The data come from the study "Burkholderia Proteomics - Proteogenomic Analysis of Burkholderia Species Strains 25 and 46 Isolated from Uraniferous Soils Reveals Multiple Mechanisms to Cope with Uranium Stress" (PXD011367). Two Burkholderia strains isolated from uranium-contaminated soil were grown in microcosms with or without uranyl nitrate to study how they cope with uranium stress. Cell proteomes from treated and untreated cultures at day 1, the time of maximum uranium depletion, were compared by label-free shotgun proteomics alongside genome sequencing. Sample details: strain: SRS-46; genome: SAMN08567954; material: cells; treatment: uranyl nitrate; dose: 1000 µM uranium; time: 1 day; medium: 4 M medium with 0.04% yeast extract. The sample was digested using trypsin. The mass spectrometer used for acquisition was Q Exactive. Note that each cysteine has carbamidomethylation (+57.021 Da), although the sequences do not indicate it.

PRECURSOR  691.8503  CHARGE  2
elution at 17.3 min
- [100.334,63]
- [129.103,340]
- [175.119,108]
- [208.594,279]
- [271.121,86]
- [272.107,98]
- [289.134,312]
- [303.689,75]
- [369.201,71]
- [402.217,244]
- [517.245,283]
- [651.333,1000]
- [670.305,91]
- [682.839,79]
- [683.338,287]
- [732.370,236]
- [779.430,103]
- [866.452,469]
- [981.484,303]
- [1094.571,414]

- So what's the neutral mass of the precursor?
  Taking the proton mass 1.00728 off the m/z and then multiplying by 2 gives 1381.686 Da.

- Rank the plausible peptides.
  CKLDSKPGQHGR (confidence 99%)

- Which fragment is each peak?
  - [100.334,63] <unassigned>
- [129.103,340] <unassigned>
- [175.119,108] <y1>
- [208.594,279] <unassigned>
- [271.121,86] <b2-H2O>
- [272.107,98] <b2-NH3>
- [289.134,312] <b2>
- [303.689,75] <unassigned>
- [369.201,71] <y3>
- [402.217,244] <b3>
- [517.245,283] <b4>
- [651.333,1000] <y6>
- [670.305,91] <unassigned>
- [682.839,79] <prec-H2O²⁺>
- [683.338,287] <prec-NH3²⁺>
- [732.370,236] <b6>
- [779.430,103] <y7>
- [866.452,469] <y8>
- [981.484,303] <y9>
- [1094.571,414] <y10>

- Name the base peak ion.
  The ion at m/z 651.333 is y6, corresponding to the last 6 residues (PGQHGR), charge 1+.

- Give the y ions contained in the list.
  y1, y3, y6, y7, y8, y9 and y10.